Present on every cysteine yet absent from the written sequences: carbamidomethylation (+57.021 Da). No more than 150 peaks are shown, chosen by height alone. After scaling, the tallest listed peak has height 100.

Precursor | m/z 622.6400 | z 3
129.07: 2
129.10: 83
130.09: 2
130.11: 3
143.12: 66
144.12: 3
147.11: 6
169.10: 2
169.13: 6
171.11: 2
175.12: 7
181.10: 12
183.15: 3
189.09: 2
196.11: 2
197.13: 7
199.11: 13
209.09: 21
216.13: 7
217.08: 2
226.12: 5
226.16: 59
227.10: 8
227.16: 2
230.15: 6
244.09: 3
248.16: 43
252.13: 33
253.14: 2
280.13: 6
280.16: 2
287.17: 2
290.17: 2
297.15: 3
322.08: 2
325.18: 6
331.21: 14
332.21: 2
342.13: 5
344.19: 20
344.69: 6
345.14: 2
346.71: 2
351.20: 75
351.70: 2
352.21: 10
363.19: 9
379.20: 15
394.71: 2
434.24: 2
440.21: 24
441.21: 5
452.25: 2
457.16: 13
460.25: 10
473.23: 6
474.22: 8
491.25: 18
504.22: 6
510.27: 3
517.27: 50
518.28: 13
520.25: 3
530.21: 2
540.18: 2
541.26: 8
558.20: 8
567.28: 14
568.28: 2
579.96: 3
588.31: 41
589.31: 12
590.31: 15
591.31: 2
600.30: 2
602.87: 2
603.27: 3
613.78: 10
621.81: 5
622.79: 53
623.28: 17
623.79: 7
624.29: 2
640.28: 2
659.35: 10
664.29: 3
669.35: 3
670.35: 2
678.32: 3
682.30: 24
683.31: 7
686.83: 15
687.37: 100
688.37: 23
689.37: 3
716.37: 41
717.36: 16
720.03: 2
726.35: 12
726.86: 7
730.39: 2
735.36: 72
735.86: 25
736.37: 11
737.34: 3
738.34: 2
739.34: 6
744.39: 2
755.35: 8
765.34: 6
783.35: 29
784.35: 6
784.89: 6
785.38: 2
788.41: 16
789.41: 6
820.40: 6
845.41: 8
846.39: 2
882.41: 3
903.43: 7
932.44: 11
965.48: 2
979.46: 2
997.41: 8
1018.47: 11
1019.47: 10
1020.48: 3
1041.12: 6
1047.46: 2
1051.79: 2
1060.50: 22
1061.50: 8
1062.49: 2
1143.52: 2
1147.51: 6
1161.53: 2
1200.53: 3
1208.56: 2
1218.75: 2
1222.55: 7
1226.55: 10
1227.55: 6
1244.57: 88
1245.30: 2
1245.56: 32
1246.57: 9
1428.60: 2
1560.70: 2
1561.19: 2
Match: EPAVPKPEDDTPVQDTK
Conf.: high, 99%
Not ruled out: none in contention
Monoisotopic mass: 1864.9054 Da
Error: -3.9 ppm
Share of listed intensity explained: 67%
Source protein: CapZ-interacting protein (RCSD1, Q6JBY9)
Taxon: Homo sapiens
Observed mass: 1864.898 Da
Matched peaks:
147.11  y1 +K
248.16  y2 +T
363.19  y3 +D
491.25  y4 +Q
590.31  y5 +V
687.37  y6 +P
344.19  y6^2
788.41  y7 +T
394.71  y7^2
903.43  y8 +D
1018.47  y9 +D
1147.51  y10 +E
1244.57  y11 +P
686.83  y12^2 +K
735.36  y13^2 +P
784.89  y14^2 +V
820.40  y15^2 +A
227.10  b2 +EP
129.10  y1-H2O
130.09  y1-NH3
230.15  y2-H2O
473.23  y4-H2O
474.22  y4-NH3
669.35  y6-H2O
1226.55  y11-H2O
613.78  y11-H2O^2
678.32  y12-NH3^2
726.35  y13-H2O^2
209.09  b2-H2O
280.13  b3-H2O
379.20  b4-H2O
351.20  b7-H2O^2
1060.50  b10-H2O
1161.53  b11-H2O
199.11  a2
143.12  internal-AV-CO
169.10  internal-PA
169.13  internal-VP-CO
171.11  internal-AV
189.09  internal-DT-CO
197.13  internal-VP
217.08  internal-DT
226.16  internal-PK
244.09  internal-QD
325.18  internal-PVQ
342.13  internal-PED
345.14  internal-QDT
440.21  internal-PVQD
452.25  internal-PKPE
457.16  internal-PEDD
541.26  internal-PVQDT
558.20  internal-PEDDT
567.28  internal-PKPED
682.30  internal-PKPEDD
130.11  y1-H2O M+1
144.12  internal-AV-CO M+1
227.16  internal-PK M+1
344.69  y6^2 M+1
441.21  internal-PVQD M+1
568.28  internal-PKPED M+1
591.31  y5 M+1
670.35  y6-H2O M+1
683.31  internal-PKPEDD M+1
688.37  y6 M+1
726.86  y13-H2O^2 M+1
735.86  y13^2 M+1
736.37  y13^2 M+2
789.41  y7 M+1
1019.47  y9 M+1
1020.48  y9 M+2
1061.50  b10-H2O M+1
1227.55  y11-H2O M+1
1245.56  y11 M+1
1246.57  y11 M+2

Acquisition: The sample was prepared from Homo sapiens. Fragmented by HCD.